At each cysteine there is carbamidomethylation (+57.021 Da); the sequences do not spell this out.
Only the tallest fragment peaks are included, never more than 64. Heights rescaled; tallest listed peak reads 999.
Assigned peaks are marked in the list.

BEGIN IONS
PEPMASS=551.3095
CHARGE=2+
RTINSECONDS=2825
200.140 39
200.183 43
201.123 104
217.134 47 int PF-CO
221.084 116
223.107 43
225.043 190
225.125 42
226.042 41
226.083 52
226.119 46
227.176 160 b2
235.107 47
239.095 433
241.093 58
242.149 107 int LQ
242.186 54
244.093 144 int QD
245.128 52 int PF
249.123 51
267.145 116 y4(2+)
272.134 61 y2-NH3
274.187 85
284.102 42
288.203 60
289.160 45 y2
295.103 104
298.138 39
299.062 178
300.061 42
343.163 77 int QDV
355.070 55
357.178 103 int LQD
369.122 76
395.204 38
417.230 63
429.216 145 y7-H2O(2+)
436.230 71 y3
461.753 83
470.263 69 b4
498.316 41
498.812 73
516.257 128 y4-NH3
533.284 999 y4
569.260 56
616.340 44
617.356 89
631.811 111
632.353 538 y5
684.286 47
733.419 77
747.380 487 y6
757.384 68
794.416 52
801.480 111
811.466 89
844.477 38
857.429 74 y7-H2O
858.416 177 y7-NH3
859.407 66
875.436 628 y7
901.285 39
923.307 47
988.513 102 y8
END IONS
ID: ILQDVPFNR
Conf.: 99%
Molecular formula: C50H80N14O14
Calculated mass: 1100.5978 Da
Error: +6.0 ppm
Bond coverage: 7 of 8
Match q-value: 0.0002
Source protein: Protein zyg-11 homolog B (ZYG11B, Q9C0D3)
Protein's organism: Homo sapiens
Measured neutral mass: 1100.604 Da
Residues whose order the peaks leave open: N8-R9

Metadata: Species: Homo sapiens. HEK293T cells stably expressing HER2, HA-tagged CB2R, or both, and wild-type cells, were used in co-immunoprecipitation proteomics to find proteins that interact with each receptor alone or with the HER2-CB2R heterodimer. The work belongs to a study of how CB2R loss drives trastuzumab resistance in HER2+ breast cancer. Experimental condition: strain: HEK293T; material: cells; genotype: HER2 overexpression. Proteolytic enzyme: trypsin. Instrument and fragmentation method: Q Exactive, HCD.